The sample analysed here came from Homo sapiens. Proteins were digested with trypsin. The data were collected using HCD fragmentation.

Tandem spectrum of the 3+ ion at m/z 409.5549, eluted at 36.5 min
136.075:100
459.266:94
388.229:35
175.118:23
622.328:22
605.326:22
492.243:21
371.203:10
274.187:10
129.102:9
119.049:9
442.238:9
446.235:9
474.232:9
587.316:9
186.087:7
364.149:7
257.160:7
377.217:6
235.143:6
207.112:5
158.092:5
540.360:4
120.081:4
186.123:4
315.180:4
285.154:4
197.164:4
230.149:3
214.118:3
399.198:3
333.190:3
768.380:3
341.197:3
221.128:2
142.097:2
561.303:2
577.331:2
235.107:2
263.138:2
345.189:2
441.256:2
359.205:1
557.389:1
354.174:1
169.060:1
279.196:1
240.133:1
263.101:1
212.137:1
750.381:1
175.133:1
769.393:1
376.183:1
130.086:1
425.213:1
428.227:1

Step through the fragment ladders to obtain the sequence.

The precursor at m/z 409.5549, charge 3+, has a neutral mass of 1225.643 Da.

y ions read from the C-terminal end; the starting point is water plus a proton (19.018):
y1 175.118: +156.100 = R
y2 274.187: +99.069 = V
y3 388.229: +114.042 = N
y4 459.266: +71.037 = A
y5 622.328: +163.062 = Y
Interval from the last y ion to the full peptide (MH+): 604.32 = an unassigned stretch

b ladder as read from the N-terminus, with a proton (1.007) as the base:
b2 230.149: +229.142 = a gap that fits K + T (order open)
b3 377.217: +147.068 = F
b4 492.243: +115.026 = D
b5 605.326: +113.083 = L/I

Partial sequence: <gap 229.142>FDLYANVR. L is written for L/I.

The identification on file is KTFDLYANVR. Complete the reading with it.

The gap of 229.142 is KT, calculated 229.143.
The whole peptide comes to 1225.646 Da, against 1225.643 measured.

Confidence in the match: 0.99
Assigned peaks: 175.118: y1; 274.187: y2; 388.229: y3; 459.266: y4; 622.328: y5; 230.149: b2; 377.217: b3; 492.243: b4; 605.326: b5; 158.092: y1-NH3; 257.160: y2-NH3; 371.203: y3-NH3; 441.256: y4-H2O; 442.238: y4-NH3; 212.137: b2-H2O; 359.205: b3-H2O; 474.232: b4-H2O; 587.316: b5-H2O; 750.381: b6-H2O; 376.183: b6-NH3^2+; 577.331: a5; 186.087: int AN; 186.123: int NV-CO; 207.112: int YA-CO; 214.118: int NV; 235.107: int YA; 263.101: int FD; 285.154: int ANV; 364.149: int TFD; 120.081: immonium F; 136.075: immonium Y